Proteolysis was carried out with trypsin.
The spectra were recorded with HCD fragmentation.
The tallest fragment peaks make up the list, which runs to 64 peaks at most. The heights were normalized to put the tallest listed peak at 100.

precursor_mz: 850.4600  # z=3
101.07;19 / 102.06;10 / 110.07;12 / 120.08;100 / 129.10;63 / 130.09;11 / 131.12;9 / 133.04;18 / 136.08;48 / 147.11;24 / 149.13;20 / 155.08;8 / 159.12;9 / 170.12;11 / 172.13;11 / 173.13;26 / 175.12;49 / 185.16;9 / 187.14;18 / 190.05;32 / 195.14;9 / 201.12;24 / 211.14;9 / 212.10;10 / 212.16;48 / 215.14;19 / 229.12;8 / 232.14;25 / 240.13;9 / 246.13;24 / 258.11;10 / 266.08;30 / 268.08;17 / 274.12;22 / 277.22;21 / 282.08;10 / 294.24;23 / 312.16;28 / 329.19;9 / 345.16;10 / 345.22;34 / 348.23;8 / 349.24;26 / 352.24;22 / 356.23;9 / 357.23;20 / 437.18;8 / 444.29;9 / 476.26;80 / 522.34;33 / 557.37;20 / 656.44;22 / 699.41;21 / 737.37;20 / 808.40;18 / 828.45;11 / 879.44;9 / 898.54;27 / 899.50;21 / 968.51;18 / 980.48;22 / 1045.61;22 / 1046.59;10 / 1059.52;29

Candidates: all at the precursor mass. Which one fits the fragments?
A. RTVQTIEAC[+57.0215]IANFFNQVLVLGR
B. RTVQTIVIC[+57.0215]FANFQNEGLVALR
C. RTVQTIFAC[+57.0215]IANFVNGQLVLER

A, namely RTVQTIEAC[+57.0215]IANFFNQVLVLGR. Per candidate, the matched b and y ions number 12 for A, 2 for B and 2 for C.

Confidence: 0.99
Fragment ions: 120.08: immonium F | 175.12: y1 | 345.22: y3 | 1059.52: b9 | 898.54: y8 | 232.14: y2 | 1045.61: y9 | 656.44: y6 | 699.41: b6 | 899.50: b8 | 557.37: y5 | 101.07: immonium Q | 133.04: immonium C(cam) | 828.45: b7 | 102.06: immonium E | 345.16: internal AC[+57.0215]I | 444.29: y4